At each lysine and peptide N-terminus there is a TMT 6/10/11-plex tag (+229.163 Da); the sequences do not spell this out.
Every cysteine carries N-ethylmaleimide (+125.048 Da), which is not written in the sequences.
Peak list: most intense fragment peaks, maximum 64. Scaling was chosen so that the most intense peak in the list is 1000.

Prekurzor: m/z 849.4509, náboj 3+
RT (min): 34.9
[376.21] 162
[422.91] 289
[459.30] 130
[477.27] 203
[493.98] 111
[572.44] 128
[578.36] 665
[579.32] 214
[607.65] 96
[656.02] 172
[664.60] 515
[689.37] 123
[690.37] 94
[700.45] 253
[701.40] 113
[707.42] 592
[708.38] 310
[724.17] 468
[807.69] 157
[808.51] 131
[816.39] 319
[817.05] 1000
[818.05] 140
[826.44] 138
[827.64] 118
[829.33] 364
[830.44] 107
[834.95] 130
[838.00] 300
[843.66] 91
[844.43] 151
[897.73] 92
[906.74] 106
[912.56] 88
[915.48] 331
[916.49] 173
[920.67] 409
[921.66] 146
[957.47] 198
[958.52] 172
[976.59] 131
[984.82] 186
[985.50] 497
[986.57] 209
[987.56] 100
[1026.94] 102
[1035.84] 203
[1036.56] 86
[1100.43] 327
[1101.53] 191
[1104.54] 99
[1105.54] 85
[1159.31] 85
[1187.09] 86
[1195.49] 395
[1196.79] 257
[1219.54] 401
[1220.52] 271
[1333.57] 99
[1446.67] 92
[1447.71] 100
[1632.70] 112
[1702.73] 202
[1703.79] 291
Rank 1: TQLQEQFDNLNAAHETTK
Certainty: 99%
Monoisotopic mass: 2545.3178 Da; Mass error: +5.1 ppm; Matched intensity: 62%; From protein: Microtubule-associated tumor suppressor 1 homolog (Mtus1, Q5HZI1); Position in protein: 971-988; Species: Mus musculus
Annotated peaks: y1 = 376.21; y5²⁺ = 422.91; b2 or y2-H2O = 459.30; y2 = 477.27; y7²⁺ = 493.98; b3 = 572.44; y3 = 578.36; y3+i = 579.32; y9²⁺ = 607.65; y10²⁺ = 664.60; y4-H2O = 689.37; b4 = 700.45; b4+i = 701.40; y4 = 707.42; y4+i = 708.38; b10²⁺ = 724.17; b12²⁺ = 816.39; y5-H2O = 826.44; b5 = 829.33; b5+i = 830.44; prec-H2O³⁺ = 843.66; y5 = 844.43; y6 = 915.48; y6+i = 916.49; b14²⁺ = 920.67; b6 = 957.47; b15²⁺ = 984.82; y8 = 1100.43; y8+i = 1101.53; b7 = 1104.54; b7+i = 1105.54; b8 = 1219.54; b8+i = 1220.52; b9 = 1333.57; b10 = 1446.67; b10+i = 1447.71; b13 = 1702.73

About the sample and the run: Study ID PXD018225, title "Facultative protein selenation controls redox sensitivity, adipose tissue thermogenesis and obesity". Organism of origin: Mus musculus. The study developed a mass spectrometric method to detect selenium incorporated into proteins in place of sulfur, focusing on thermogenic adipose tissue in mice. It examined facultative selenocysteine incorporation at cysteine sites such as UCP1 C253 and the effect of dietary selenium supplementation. Proteins were proteolysed with trypsin. The instrument was LTQ Orbitrap Velos, and the fragmentation method was CID. The fragment scans are low resolution (about ±0.5 m/z).